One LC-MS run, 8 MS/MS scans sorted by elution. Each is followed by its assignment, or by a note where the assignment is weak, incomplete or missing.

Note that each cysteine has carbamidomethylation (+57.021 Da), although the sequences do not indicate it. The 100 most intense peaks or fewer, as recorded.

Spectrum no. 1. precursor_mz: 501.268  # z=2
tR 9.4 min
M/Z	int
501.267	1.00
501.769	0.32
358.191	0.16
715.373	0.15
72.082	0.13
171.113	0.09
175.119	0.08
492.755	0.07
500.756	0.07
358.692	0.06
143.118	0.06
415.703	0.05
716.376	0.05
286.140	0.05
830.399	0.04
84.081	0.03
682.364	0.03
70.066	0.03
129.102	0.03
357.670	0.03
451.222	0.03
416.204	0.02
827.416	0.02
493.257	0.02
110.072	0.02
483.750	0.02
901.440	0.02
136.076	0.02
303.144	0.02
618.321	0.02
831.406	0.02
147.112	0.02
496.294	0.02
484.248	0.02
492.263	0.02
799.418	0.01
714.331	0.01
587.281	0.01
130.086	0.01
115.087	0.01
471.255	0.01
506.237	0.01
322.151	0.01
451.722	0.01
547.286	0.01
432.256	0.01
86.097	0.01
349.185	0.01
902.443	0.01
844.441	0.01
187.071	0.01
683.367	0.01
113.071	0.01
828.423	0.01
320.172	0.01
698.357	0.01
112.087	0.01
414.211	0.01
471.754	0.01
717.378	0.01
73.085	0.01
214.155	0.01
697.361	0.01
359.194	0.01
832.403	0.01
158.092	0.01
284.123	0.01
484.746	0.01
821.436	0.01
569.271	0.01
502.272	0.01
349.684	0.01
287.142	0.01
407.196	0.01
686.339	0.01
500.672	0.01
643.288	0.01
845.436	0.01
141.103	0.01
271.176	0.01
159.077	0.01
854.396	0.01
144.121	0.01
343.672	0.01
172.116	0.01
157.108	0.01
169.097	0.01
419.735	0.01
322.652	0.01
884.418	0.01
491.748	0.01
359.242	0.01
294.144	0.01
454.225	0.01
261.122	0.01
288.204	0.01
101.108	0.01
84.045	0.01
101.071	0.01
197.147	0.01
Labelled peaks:
m/z 501.27: precursor++
m/z 501.77: precursor++ iso1
m/z 175.12: y1
m/z 492.76: precursor-NH3++
m/z 682.36: y6
m/z 357.67: b6++
m/z 827.42: b7
m/z 493.26: precursor-NH3++ iso1
m/z 110.07: imm(H)
m/z 136.08: imm(Y)
m/z 303.14: b2-NH3
m/z 496.29: y4
m/z 492.26: precursor-H2O++
m/z 799.42: a7
m/z 714.33: b6
m/z 506.24: b4
m/z 322.15: b5++
m/z 86.10: imm(L/I)
m/z 683.37: y6 iso1
m/z 828.42: b7 iso1
m/z 320.17: b2
m/z 112.09: imm(R-NH3)
m/z 414.21: b7++
m/z 158.09: y1-NH3
m/z 821.44: y7-NH3
m/z 502.27: precursor++ iso2
m/z 686.34: a6
m/z 643.29: b5
m/z 271.18: y2-NH3
m/z 157.11: y1-H2O
m/z 419.74: y7++
m/z 322.65: b5++ iso1
m/z 359.24: y3
m/z 288.20: y2
m/z 84.05: imm(E-H2O)
Potential peptides: {"YRGEHALR": 0.99}
Intensity explained: 56%
Residues whose order the peaks leave open: G3-E4

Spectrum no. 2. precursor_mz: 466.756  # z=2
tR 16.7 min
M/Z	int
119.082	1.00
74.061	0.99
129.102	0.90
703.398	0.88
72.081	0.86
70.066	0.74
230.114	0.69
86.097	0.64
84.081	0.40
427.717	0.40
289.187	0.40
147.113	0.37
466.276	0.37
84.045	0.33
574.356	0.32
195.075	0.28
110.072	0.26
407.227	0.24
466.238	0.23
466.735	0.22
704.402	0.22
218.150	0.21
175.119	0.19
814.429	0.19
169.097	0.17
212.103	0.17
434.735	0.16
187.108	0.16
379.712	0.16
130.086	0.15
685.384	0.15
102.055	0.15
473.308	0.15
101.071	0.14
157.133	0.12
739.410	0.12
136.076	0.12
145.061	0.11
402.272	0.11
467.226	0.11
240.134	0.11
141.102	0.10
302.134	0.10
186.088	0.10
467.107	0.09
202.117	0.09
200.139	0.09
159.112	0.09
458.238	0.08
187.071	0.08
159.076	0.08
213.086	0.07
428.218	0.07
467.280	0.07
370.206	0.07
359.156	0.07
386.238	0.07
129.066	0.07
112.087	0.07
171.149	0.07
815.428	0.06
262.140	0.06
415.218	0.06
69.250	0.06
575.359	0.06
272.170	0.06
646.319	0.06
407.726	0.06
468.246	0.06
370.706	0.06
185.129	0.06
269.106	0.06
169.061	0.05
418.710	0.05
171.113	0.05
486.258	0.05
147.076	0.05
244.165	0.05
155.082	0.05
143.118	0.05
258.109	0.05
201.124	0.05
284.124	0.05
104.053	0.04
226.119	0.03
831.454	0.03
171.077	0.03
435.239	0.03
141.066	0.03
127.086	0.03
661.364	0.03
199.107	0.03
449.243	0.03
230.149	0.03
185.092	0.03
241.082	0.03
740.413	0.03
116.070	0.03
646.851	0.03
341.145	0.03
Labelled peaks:
m/z 74.06: a1
m/z 129.10: y1-H2O
m/z 703.40: y7
m/z 230.11: b2
m/z 86.10: imm(L/I)
m/z 84.08: imm(K-NH3)
m/z 289.19: y3
m/z 147.11: y1
m/z 84.05: imm(E-H2O)
m/z 574.36: y6
m/z 407.23: y8-H2O++
m/z 704.40: y7 iso1
m/z 218.15: y2
m/z 814.43: y8-NH3
m/z 212.10: b2-H2O
m/z 130.09: y1-NH3
m/z 685.38: y7-H2O
m/z 102.06: imm(E)
m/z 473.31: y5
m/z 101.07: imm(Q)
m/z 402.27: y4
m/z 302.13: int ETA
m/z 202.12: a2
m/z 200.14: y2-H2O
m/z 458.24: precursor-NH3++
m/z 213.09: b2-NH3
m/z 359.16: b3
m/z 815.43: y8-NH3 iso1
m/z 415.22: int ETAI
m/z 575.36: y6 iso1
m/z 407.73: y8-H2O++ iso1
m/z 201.12: y2-NH3
m/z 284.12: int ETA-H2O
m/z 831.45: y8
m/z 341.15: b3-H2O
Potential peptides: {"TQETAIAAK": 0.99}
Intensity explained: 51%
Residues whose order the peaks leave open: none

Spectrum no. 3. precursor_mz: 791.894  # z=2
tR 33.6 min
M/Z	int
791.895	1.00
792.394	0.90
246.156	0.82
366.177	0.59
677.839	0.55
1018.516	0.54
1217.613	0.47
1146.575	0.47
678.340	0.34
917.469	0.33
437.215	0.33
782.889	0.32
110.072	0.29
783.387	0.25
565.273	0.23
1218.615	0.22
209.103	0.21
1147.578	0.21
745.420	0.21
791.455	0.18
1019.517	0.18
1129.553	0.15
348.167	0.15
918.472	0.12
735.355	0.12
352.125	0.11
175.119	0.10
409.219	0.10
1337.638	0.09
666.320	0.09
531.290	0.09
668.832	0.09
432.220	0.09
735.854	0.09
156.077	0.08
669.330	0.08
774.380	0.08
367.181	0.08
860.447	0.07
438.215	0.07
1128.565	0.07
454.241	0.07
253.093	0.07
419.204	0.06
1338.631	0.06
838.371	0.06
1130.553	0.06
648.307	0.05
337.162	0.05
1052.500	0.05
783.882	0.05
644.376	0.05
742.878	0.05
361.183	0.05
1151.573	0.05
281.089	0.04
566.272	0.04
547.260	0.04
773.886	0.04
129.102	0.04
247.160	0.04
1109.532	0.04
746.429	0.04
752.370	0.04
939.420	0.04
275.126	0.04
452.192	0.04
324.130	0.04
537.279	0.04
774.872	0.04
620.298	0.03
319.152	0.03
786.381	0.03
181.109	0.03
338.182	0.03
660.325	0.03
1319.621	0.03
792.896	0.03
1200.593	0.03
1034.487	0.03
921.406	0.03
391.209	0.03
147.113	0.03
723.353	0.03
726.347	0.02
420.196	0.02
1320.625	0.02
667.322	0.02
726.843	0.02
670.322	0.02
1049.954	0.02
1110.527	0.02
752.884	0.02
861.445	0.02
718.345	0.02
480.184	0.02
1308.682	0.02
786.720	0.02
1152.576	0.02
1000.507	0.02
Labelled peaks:
m/z 791.90: precursor++
m/z 792.39: precursor++ iso1
m/z 246.16: y2
m/z 366.18: b3
m/z 677.84: y13++
m/z 1018.52: y10
m/z 1217.61: y12
m/z 1146.58: y11
m/z 678.34: y13++ iso1
m/z 917.47: y9
m/z 437.22: b4
m/z 782.89: precursor-H2O++
m/z 110.07: imm(H)
m/z 783.39: precursor-H2O++ iso1
m/z 565.27: b5
m/z 1218.62: y12 iso1
m/z 209.10: int HA
m/z 1147.58: y11 iso1
m/z 745.42: y7
m/z 1019.52: y10 iso1
m/z 1129.55: y11-NH3
m/z 348.17: b3-H2O
m/z 918.47: y9 iso1
m/z 735.36: y14++
m/z 175.12: y1
m/z 409.22: a4
m/z 1337.64: b13
m/z 666.32: b6
m/z 531.29: y5
m/z 668.83: y13-H2O++
m/z 432.22: y4
m/z 735.85: y14++ iso1
m/z 669.33: y13-H2O++ iso1
m/z 367.18: b3 iso1
m/z 860.45: y8
m/z 438.22: b4 iso1
m/z 1128.57: y11-H2O
m/z 253.09: int DH
m/z 419.20: b4-H2O
m/z 1338.63: b13 iso1
m/z 838.37: b8
m/z 1130.55: y11-NH3 iso1
m/z 648.31: b6-H2O
m/z 337.16: int HAQ
m/z 1052.50: b10
m/z 783.88: precursor-H2O++ iso2
m/z 644.38: y6
m/z 361.18: y3
m/z 1151.57: b11
m/z 566.27: b5 iso1
m/z 547.26: b5-H2O
m/z 247.16: y2 iso1
m/z 746.43: y7 iso1
m/z 939.42: b9
m/z 452.19: int DHAQ
m/z 324.13: int DHA
m/z 537.28: a5
m/z 181.11: int HA-CO
m/z 338.18: a3
m/z 1319.62: b13-H2O
m/z 792.90: precursor++ iso2
m/z 1200.59: y12-NH3
m/z 1034.49: b10-H2O
m/z 921.41: b9-H2O
m/z 726.35: y14-H2O++
m/z 1320.63: b13-H2O iso1
m/z 667.32: b6 iso1
m/z 726.84: y14-H2O++ iso1
m/z 861.45: y8 iso1
m/z 1152.58: b11 iso1
m/z 1000.51: y10-H2O
Potential peptides: {"LDHAQTGDTIVADAR": 0.75, "LDHAQTGDTLVADAR": 0.20}
These differ only by I and L, which have the same mass.

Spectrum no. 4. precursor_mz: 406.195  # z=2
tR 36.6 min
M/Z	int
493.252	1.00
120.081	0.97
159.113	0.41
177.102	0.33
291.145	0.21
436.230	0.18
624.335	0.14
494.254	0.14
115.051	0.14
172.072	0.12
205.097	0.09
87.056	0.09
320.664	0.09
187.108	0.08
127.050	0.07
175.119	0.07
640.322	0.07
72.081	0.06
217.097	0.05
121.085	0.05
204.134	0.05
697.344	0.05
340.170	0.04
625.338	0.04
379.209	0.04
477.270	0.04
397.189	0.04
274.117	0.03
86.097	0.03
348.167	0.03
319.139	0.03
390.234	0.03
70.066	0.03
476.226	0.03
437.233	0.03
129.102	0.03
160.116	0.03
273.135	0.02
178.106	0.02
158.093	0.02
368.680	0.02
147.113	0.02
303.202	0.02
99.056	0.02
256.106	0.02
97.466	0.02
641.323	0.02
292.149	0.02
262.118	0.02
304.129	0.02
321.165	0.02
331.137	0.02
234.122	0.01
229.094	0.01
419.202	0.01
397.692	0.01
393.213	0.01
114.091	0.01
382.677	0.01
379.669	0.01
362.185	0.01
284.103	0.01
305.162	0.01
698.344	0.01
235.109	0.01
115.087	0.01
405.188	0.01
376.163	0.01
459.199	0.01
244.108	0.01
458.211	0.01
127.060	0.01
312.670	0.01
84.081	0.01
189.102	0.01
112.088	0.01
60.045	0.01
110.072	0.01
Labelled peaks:
m/z 493.25: y5
m/z 120.08: imm(F)
m/z 177.10: int GF-CO
m/z 291.15: a4
m/z 436.23: y4
m/z 494.25: y5 iso1
m/z 115.05: b2
m/z 172.07: b3
m/z 205.10: int GF
m/z 87.06: a2
m/z 320.66: y6++
m/z 175.12: y1
m/z 640.32: y6
m/z 121.09: imm(F) iso1
m/z 697.34: y7
m/z 379.21: y3
m/z 397.19: precursor-H2O++
m/z 348.17: a5
m/z 319.14: b4
m/z 476.23: y5-NH3
m/z 437.23: y4 iso1
m/z 178.11: int GF-CO iso1
m/z 158.09: y1-NH3
m/z 641.32: y6 iso1
m/z 292.15: a4 iso1
m/z 262.12: int GGF
m/z 321.17: y6++ iso1
m/z 419.20: y4-NH3
m/z 397.69: precursor-H2O++ iso1
m/z 362.19: y3-NH3
m/z 305.16: y2-NH3
m/z 698.34: y7 iso1
m/z 376.16: b5
m/z 112.09: imm(R-NH3)
Potential peptides: {"GGGFGGGFR": 0.99}
Intensity explained: 73%
Residues whose order the peaks leave open: G7-F8

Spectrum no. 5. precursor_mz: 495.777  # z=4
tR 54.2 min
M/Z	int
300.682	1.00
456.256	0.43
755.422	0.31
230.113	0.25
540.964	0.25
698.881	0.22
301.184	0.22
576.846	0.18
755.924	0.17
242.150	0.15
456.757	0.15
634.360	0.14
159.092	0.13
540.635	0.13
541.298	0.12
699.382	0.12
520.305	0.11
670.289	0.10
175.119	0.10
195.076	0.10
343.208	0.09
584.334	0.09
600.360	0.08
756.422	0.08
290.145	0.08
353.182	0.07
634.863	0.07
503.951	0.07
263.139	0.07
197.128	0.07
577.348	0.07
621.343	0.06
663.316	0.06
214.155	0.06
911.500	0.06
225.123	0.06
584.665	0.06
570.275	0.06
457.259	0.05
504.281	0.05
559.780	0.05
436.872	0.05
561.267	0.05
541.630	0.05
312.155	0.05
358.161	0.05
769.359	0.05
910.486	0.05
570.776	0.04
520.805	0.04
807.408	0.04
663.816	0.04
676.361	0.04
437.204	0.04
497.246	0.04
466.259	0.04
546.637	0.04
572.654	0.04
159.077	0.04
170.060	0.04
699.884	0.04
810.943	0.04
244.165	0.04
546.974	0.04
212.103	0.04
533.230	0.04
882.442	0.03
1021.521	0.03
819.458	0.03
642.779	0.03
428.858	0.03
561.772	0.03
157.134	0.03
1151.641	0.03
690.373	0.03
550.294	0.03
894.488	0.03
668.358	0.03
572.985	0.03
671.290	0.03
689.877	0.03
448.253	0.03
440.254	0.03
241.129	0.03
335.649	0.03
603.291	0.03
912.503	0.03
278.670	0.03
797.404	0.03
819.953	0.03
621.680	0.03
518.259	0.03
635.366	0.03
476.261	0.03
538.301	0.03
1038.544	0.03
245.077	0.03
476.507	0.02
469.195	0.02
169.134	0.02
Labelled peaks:
m/z 300.68: y5++
m/z 456.26: y8++
m/z 755.42: y13++
m/z 230.11: b2
m/z 698.88: y12++
m/z 301.18: y5++ iso1
m/z 576.85: y10++
m/z 755.92: y13++ iso1
m/z 242.15: int QI
m/z 456.76: y8++ iso1
m/z 634.36: y11++
m/z 699.38: y12++ iso1
m/z 520.31: y9++
m/z 175.12: y1
m/z 343.21: y3
m/z 584.33: b5
m/z 600.36: y5
m/z 756.42: y13++ iso2
m/z 634.86: y11++ iso1
m/z 503.95: y13+++
m/z 197.13: int PV
m/z 577.35: y10++ iso1
m/z 214.16: int QI-CO
m/z 911.50: y8
m/z 457.26: y8++ iso2
m/z 504.28: y13+++ iso1
m/z 312.16: int PVD
m/z 358.16: int LED
m/z 520.81: y9++ iso1
m/z 466.26: y12+++
m/z 546.64: b14+++
m/z 699.88: y12++ iso2
m/z 546.97: b14+++ iso1
m/z 212.10: b2-H2O
m/z 690.37: y12-NH3++
m/z 894.49: y8-NH3
m/z 689.88: y12-H2O++
m/z 912.50: y8 iso1
m/z 635.37: y11++ iso2
m/z 245.08: int ED
m/z 169.13: int PV-CO
Potential peptides: {"TQIQLEDLKPVDTRPAR": 0.99}
Intensity explained: 63%
Residues whose order the peaks leave open: T1-Q2, I3-Q4, P10-D12, T13-R14, P15-A16

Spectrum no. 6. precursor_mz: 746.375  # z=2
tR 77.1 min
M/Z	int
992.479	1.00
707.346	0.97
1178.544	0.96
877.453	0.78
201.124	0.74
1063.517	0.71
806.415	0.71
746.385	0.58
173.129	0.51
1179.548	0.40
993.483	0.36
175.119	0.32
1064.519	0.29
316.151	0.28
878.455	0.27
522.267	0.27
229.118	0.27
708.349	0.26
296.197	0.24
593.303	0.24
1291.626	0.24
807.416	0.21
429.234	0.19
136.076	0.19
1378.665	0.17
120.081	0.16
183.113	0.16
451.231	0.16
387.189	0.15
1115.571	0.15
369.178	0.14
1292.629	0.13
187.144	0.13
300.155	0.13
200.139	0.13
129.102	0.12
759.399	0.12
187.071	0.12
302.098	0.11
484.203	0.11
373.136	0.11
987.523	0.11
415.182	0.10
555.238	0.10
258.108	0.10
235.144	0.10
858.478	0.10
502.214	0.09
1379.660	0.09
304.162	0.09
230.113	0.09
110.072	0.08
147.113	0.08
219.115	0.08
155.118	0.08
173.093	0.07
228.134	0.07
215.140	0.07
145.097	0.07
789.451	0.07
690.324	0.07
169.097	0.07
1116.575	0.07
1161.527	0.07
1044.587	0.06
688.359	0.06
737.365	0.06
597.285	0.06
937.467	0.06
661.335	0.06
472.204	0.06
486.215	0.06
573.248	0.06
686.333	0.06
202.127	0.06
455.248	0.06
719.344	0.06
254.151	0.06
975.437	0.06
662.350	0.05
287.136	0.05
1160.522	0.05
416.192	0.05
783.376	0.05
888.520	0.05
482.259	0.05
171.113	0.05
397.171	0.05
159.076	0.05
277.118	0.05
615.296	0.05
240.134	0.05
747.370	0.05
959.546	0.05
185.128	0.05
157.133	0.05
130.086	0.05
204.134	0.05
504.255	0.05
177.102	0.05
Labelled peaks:
m/z 175.12: y1
m/z 120.08: imm(F)
m/z 1115.57: y11
m/z 759.40: y7
m/z 987.52: y9
m/z 858.48: y8
m/z 304.16: y2
m/z 230.11: b3
m/z 173.09: b2
m/z 145.10: a2
m/z 1116.58: y11 iso1
m/z 688.36: y6
m/z 737.37: precursor-H2O++
m/z 287.14: y2-NH3
m/z 416.19: b5-H2O
Potential peptides: {"TAGFGAEVAAEIAER": 0.90}
Intensity explained: 9%
Residues whose order the peaks leave open: T1-A2, G5-A6, A10-A13

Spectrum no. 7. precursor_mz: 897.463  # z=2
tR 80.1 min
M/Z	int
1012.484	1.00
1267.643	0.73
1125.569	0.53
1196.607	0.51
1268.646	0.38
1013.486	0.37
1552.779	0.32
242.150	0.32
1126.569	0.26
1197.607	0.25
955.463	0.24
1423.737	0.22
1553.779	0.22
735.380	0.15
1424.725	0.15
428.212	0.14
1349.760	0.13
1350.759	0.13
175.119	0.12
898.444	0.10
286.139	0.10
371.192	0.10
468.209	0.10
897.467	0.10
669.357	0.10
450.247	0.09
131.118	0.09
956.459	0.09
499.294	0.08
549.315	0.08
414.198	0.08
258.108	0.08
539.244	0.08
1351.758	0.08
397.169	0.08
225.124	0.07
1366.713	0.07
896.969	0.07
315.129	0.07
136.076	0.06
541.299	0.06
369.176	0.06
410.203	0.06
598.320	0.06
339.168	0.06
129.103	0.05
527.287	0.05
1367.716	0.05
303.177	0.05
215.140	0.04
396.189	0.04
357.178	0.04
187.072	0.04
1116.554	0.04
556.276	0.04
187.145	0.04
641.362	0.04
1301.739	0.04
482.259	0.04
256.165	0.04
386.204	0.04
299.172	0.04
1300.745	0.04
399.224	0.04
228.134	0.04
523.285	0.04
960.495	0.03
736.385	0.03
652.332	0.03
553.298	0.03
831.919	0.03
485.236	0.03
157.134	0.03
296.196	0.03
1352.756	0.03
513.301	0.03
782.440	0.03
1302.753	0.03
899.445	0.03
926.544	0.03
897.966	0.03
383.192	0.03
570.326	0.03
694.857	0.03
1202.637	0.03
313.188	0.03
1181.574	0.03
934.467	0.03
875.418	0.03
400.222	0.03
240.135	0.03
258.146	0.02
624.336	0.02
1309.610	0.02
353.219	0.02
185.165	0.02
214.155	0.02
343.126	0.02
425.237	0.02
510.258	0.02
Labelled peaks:
m/z 1012.48: y9
m/z 1267.64: y12
m/z 1125.57: y10
m/z 1196.61: y11
m/z 1268.65: y12 iso1
m/z 1013.49: y9 iso1
m/z 1552.78: y15
m/z 242.15: b2
m/z 1126.57: y10 iso1
m/z 1197.61: y11 iso1
m/z 955.46: y8
m/z 1423.74: y14
m/z 1553.78: y15 iso1
m/z 735.38: y6
m/z 428.21: b4
m/z 175.12: y1
m/z 286.14: int EGV
m/z 371.19: b3
m/z 897.47: precursor++
m/z 669.36: b7
m/z 450.25: y3
m/z 956.46: y8 iso1
m/z 549.32: y4
m/z 414.20: int QEGV
m/z 258.11: int QE
m/z 225.12: b2-NH3
m/z 1366.71: y13
m/z 315.13: int QEG
m/z 136.08: imm(Y)
m/z 410.20: b4-H2O
m/z 598.32: b6
m/z 527.29: b5
m/z 1367.72: y13 iso1
m/z 303.18: y2
m/z 357.18: int EGVA
m/z 187.07: int EG
m/z 641.36: a7
m/z 256.17: int AAL
m/z 299.17: int GVAA
m/z 228.13: int GVA
m/z 736.39: y6 iso1
m/z 652.33: b7-NH3
m/z 831.92: y16-H2O++
m/z 782.44: b8
m/z 897.97: precursor++ iso1
m/z 570.33: a6
m/z 313.19: int AALG
m/z 400.22: a4
m/z 214.16: a2
m/z 510.26: b5-NH3
Potential peptides: {"IQEGVAALGGYGEVFQR": 0.99}
Intensity explained: 76%
Residues whose order the peaks leave open: I1-Q2, G10-Y11, G12-E13

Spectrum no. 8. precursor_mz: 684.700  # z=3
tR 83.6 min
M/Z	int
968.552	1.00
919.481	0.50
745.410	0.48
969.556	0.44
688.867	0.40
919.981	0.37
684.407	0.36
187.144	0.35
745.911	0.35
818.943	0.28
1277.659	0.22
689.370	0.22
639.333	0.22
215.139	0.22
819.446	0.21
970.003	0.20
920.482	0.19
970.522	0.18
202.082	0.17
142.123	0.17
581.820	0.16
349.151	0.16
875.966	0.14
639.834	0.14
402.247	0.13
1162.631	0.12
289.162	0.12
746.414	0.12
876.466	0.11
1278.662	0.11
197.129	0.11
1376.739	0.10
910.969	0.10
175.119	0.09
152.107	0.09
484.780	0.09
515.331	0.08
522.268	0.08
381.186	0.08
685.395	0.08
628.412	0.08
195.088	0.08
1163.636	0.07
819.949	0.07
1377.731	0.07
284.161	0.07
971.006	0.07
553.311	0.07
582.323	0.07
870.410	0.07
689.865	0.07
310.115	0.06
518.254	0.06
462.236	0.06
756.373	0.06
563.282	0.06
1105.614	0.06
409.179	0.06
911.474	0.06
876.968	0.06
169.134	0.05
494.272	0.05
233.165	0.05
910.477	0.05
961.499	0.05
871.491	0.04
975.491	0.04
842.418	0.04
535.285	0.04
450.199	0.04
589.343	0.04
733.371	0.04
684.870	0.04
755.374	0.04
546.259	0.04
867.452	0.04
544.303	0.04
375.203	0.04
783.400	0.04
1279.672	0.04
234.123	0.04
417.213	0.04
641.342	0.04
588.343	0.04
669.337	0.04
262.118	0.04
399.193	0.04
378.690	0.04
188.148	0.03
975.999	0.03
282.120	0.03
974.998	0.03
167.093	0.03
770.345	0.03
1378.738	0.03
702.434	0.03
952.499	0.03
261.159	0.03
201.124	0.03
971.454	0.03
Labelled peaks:
m/z 968.55: y9
m/z 919.48: y17++
m/z 745.41: y14++
m/z 969.56: y9 iso1
m/z 688.87: y13++
m/z 919.98: y17++ iso1
m/z 187.14: a2
m/z 745.91: y14++ iso1
m/z 818.94: y15++
m/z 1277.66: y12
m/z 689.37: y13++ iso1
m/z 639.33: y12++
m/z 215.14: b2
m/z 819.45: y15++ iso1
m/z 970.00: y18++
m/z 920.48: y17++ iso2
m/z 202.08: int SN
m/z 581.82: y11++
m/z 349.15: int SNF
m/z 875.97: y16++
m/z 639.83: y12++ iso1
m/z 402.25: y4
m/z 1162.63: y11
m/z 289.16: y3
m/z 746.41: y14++ iso2
m/z 876.47: y16++ iso1
m/z 1278.66: y12 iso1
m/z 197.13: b2-H2O
m/z 1376.74: y13
m/z 175.12: y1
m/z 484.78: y9++
m/z 515.33: y5
m/z 628.41: y6
m/z 195.09: int GH
m/z 1163.64: y11 iso1
m/z 819.95: y15++ iso2
m/z 1377.73: y13 iso1
m/z 284.16: b3-H2O
m/z 553.31: y10++
m/z 582.32: y11++ iso1
m/z 689.87: y13++ iso2
m/z 310.12: int DGH
m/z 462.24: int SNFL
m/z 563.28: b5
m/z 1105.61: y10
m/z 876.97: y16++ iso2
m/z 233.17: int FL-CO
m/z 910.48: y17-H2O++
m/z 961.50: y18-NH3++
m/z 535.29: a5
m/z 450.20: int TSNF
m/z 546.26: b5-NH3
m/z 867.45: y16-NH3++
m/z 544.30: y10-H2O++
m/z 375.20: int NFL
m/z 1279.67: y12 iso2
m/z 234.12: int NF-CO
m/z 262.12: int NF
m/z 188.15: a2 iso1
m/z 167.09: int GH-CO
m/z 1378.74: y13 iso2
m/z 261.16: int FL
Potential peptides: {"LTSNFLVDGHPNELILGGR": 0.99}
Intensity explained: 79%
Residues whose order the peaks leave open: P11-E13

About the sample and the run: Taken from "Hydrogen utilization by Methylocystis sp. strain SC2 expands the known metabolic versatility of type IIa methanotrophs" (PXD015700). Organism of origin: Methylocystis hydrogenophila. The study tests whether the type IIa methanotroph Methylocystis sp. strain SC2 can use hydrogen together with methane to raise biomass and protein yield. Cultures were grown at different CH4/O2 ratios with or without added H2, and their proteomes were compared by label-free proteomics. Cell pellets lysed by sonication in 2% sodium deoxycholate with TCEP at 95 °C, alkylated with iodoacetamide, digested with LysC and trypsin, SDC removed with TFA, C18 desalted; label-free LC-MS/MS on Q Exactive. The sample: strain: SC2; material: cells. Protease used: trypsin. Instrument | Q Exactive.